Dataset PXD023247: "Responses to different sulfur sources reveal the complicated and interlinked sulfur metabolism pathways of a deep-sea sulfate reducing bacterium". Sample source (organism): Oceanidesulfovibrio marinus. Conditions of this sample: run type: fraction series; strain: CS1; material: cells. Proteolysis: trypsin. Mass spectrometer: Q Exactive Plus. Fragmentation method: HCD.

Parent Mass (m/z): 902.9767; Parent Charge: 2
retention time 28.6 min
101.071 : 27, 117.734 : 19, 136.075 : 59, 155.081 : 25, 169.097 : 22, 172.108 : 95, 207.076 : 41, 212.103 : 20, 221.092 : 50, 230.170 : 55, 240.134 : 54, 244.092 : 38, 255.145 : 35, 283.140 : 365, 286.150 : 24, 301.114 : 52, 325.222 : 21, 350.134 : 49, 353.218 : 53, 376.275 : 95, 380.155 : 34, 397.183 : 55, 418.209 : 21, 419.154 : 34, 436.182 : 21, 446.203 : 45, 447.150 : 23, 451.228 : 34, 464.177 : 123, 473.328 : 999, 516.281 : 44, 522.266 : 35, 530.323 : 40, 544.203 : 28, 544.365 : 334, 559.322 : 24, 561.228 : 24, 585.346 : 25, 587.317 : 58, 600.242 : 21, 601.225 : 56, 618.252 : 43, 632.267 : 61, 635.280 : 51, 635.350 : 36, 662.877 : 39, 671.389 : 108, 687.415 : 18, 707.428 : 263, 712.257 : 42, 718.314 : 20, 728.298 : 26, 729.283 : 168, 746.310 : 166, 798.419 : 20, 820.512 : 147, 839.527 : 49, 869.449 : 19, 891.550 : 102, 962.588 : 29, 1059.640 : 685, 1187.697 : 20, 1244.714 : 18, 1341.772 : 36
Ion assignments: y1 +K[TMT6plex] at 376.275; y2 +P at 473.328; y3 +A at 544.365; y4 +Y at 707.428; y5 +L at 820.512; y6 +A at 891.550; y7 +A at 962.588; y8 +P at 1059.640; y8 2+ at 530.323; y9 +Q at 1187.697; y10 +G at 1244.714; y11 +P at 1341.772; y11 2+ at 671.389; b2 +YG at 221.092; b3 +E at 350.134; b4 +N at 464.177; b5 +P at 561.228; b6 +G at 618.252; b7 +Q at 746.310; y11-NH3 2+ at 662.877; b4-NH3 at 447.150; b5-NH3 at 544.203; b6-H2O at 600.242; b6-NH3 at 601.225; b7-H2O at 728.298; b7-NH3 at 729.283; a4 at 436.182; a7 at 718.314; internal PG at 155.081; internal PA at 169.097; internal NP at 212.103; internal PAA at 240.134; internal EN at 244.092; internal PGQ at 283.140; internal GEN at 301.114; internal PAAL at 353.218; internal NPGQ at 397.183; internal PGQPA at 451.228; internal PAALY at 516.281; internal PGQPAA at 522.266; internal PAALYA at 587.317; imm Q at 101.071; imm Y at 136.075; whole tag at 230.170
Match: YGENPGQPAALYAPK[TMT6plex]
Probability correct: 0.99
Modifications: a TMT 6/10/11-plex tag on K15 | Calculated mass: 1803.9358 Da | Precursor error: +1.7 ppm | Cleavages seen: 13 of 14 | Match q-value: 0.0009 | From protein: IMP cyclohydrolase (DQK91_04830, A0A6P1ZNU9) | Position in protein: 47-61 | Protein's organism: Oceanidesulfovibrio marinus